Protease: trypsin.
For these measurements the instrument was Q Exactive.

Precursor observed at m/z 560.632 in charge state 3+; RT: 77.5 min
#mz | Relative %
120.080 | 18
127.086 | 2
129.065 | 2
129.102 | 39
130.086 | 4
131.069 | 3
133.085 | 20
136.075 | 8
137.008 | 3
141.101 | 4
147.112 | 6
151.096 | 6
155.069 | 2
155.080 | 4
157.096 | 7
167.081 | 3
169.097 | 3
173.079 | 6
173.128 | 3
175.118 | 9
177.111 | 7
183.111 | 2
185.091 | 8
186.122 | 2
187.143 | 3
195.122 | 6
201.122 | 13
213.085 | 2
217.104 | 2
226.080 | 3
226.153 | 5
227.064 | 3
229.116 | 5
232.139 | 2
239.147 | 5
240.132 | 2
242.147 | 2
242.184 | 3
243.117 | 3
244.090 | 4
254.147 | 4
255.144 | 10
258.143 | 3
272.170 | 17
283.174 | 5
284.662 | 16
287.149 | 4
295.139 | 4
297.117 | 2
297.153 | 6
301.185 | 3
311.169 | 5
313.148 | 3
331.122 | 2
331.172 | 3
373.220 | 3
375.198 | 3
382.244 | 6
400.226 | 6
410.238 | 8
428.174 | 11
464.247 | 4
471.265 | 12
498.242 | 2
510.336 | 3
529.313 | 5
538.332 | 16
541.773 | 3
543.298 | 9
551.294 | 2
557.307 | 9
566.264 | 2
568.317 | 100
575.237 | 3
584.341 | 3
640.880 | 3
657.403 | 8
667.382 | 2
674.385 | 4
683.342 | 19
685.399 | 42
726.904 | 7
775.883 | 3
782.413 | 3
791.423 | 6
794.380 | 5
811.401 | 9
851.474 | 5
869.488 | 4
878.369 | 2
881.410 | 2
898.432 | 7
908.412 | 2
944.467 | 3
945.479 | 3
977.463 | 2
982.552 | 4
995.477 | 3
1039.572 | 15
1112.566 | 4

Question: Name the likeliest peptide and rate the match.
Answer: KPGVGVFPSQDPAQPR [firm, 99%]

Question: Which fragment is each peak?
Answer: 175.118: y1, 272.170: y2, 400.226: y3, 471.265: y4, 568.317: y5, 284.662: y5(2+), 683.342: y6, 811.401: y7, 898.432: y8, 995.477: y9, 498.242: y9(2+), 226.153: b2, 283.174: b3, 382.244: b4, 538.332: b6, 685.399: b7, 869.488: b9, 1112.566: b11, 255.144: y2-17, 551.294: y5-17, 794.380: y7-17, 881.410: y8-17, 133.085: b3-18(2+), 183.111: b4-17(2+), 667.382: b7-18, 851.474: b9-18, 510.336: a6, 657.403: a7, 127.086: int. PG-28, 129.102: int. GV-28, 141.101: int. PA-28, 155.080: int. PG, 157.096: int. GV, 167.081: int. PS-18, 169.097: int. PA, 185.091: int. PS, 213.085: int. DP, 244.090: int. QD, 254.147: int. PGV, 295.139: int. PSQ-18, 297.153: int. PAQ, 311.169: int. PGVG, 313.148: int. PSQ, 331.122: int. SQD, 410.238: int. PGVGV, 428.174: int. PSQD, 557.307: int. PGVGVF, 120.080: imm. F

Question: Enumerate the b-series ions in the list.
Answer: b2, b3, b4, b6, b7, b9 and b11.

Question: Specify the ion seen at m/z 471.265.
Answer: The annotation at m/z 471.265 is y4, which stands for the last 4 residues (AQPR), charge 1+.